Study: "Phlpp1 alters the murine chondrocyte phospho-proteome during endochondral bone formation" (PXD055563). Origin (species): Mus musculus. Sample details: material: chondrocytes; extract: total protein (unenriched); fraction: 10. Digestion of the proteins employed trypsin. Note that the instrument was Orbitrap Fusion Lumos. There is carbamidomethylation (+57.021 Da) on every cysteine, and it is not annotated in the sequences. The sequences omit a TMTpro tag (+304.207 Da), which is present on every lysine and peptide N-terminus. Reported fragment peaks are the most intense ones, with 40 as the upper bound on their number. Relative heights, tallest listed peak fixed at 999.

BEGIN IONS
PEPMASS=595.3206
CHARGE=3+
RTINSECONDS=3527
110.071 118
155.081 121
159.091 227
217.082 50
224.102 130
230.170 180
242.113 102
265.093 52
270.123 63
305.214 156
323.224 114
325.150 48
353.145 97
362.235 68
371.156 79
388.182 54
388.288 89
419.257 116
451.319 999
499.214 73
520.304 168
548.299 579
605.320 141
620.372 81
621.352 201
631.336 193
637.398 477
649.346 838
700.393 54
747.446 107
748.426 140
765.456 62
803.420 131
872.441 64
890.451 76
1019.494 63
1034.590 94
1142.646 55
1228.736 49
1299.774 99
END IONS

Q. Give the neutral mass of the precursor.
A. Take the m/z, subtract 1.00728, multiply what remains by 3, and you get 1782.940 Da.

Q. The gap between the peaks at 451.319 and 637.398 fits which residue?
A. The peaks are 186.079 apart, matching tryptophan (W) with residue mass 186.079.

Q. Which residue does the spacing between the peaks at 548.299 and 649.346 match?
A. Difference 101.047, in line with threonine (T) (residue mass 101.048).

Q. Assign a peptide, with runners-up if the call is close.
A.
* GGETPGSEQWK | near certain

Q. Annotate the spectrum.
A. 451.319 -> y1+, 637.398 -> y2+, 765.456 -> y3+, 362.235 -> b1+, 419.257 -> b2+, 548.299 -> b3+, 649.346 -> b4+, 803.420 -> b6+, 890.451 -> b7+, 1019.494 -> b8+, 620.372 -> y2-NH3+, 747.446 -> y3-H2O+, 748.426 -> y3-NH3+, 631.336 -> b4-H2O+, 872.441 -> b7-H2O+, 520.304 -> a3+, 621.352 -> a4+, 155.081 -> PG internal, 217.082 -> SE internal, 224.102 -> PGS-H2O internal, 242.113 -> PGS internal, 371.156 -> PGSE internal, 499.214 -> PGSEQ internal, 159.091 -> Imm-W, 305.214 -> intact tag